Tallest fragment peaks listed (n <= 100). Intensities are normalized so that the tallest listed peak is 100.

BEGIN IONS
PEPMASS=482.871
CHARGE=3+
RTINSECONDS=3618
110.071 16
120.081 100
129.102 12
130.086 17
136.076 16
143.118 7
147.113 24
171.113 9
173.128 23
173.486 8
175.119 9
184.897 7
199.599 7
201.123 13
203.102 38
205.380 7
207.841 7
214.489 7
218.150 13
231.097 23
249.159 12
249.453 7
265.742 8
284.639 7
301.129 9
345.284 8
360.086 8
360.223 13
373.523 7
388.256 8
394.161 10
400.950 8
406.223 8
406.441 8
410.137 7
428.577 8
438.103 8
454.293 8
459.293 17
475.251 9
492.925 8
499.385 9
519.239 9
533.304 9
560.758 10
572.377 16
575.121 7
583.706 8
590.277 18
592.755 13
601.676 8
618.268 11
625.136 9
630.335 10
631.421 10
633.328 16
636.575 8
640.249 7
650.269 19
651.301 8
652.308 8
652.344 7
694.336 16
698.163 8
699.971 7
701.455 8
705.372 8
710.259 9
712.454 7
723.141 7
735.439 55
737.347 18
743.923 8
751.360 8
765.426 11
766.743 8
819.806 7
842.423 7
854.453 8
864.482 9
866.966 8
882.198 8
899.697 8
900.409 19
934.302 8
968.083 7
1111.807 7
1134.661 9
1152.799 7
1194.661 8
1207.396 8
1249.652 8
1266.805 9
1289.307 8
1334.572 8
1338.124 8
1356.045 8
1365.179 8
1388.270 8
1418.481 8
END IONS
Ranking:
#1 FDM[+15.9949]HYFDDAAAK 99%
Mods: oxidation on M3; Chemical formula: C65H87N15O21S; Monoisotopic mass: 1445.5922 Da; Cleavages seen: 10 of 11; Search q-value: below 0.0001; Protein match: threonine--tRNA ligase (CHLRE_10g421600v5, A0A2K3D985); Residues: 479-490; Protein's organism: Chlamydomonas reinhardtii; Neutral mass: 1445.591 Da
Peak identities: 147.11 is y1; 218.15 is y2; 360.22 is y4; 475.25 is y5; 590.28 is y6; 737.35 is y7; 900.41 is y8; 519.24 is y9 2+; 592.76 is y10 2+; 650.27 is y11 2+; 410.14 is b3; 710.26 is b5; 129.10 is y1-H2O; 130.09 is y1-NH3; 201.12 is y2-NH3; 560.76 is y10-CH4SO 2+; 618.27 is y11-CH4SO 2+; 110.07 is imm(H); 120.08 is imm(F); 136.08 is imm(Y)
Apparently also in the isolation window: TEYLAQLK (2+), giving 231.10 is b2; 388.26 is y3; 394.16 is b3; 459.29 is y4; 572.38 is y5; 735.44 is y6; 864.48 is y7

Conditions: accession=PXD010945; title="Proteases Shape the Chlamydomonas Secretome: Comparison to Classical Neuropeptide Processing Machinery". The analysed material came from Chlamydomonas reinhardtii. Conditions of this sample: material: soluble secretome of mating gametes; extract: SDS-PAGE gel slice, tryptic digest. Protease used: trypsin. These spectra were measured on Orbitrap Fusion.